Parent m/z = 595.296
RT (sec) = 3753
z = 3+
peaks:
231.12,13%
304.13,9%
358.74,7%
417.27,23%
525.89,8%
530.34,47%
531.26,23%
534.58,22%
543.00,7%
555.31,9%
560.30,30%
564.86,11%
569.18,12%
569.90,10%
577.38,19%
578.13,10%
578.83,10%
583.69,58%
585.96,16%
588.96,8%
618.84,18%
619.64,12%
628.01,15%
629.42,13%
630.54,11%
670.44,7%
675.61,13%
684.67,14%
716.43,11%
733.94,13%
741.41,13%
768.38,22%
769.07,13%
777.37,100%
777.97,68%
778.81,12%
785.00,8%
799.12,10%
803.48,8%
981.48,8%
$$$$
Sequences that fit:
- TESEKSFGDSSVLLER | 99%
Molecular formula: C75H122N20O30; Calculated mass: 1782.8636 Da; Explained intensity: 46%; Cleavages seen: 8 of 15; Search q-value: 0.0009; Source protein: GM14617p (Mccc1, Q9V9T5); Protein's organism: Drosophila melanogaster; Neutral mass: 1782.866 Da
Fragment annotation: {"304.13": "y2", "417.27": "y3", "530.34": "y4", "629.42": "y5", "716.43": "y6", "358.74": "y6++", "803.48": "y7", "733.94": "y13++", "777.37": "y14++", "231.12": "b2", "981.48": "b9", "578.13": "b11++", "628.01": "b12++", "684.67": "b13++", "768.38": "y14-H2O++", "525.89": "b10-H2O++", "618.84": "b12-H2O++"}

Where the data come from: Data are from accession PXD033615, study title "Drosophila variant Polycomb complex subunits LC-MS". Organism(s): Drosophila melanogaster. The sample: material: embryo nuclear extract; time: 12 to 24 h embryos; treatment: bait Ez and jing (split-tag); genotype: split-tag transgenic line; method: split-tag affinity purification. The protease used was trypsin. Peptides were fragmented with CID. Expect fragment mass errors of up to 0.5 m/z.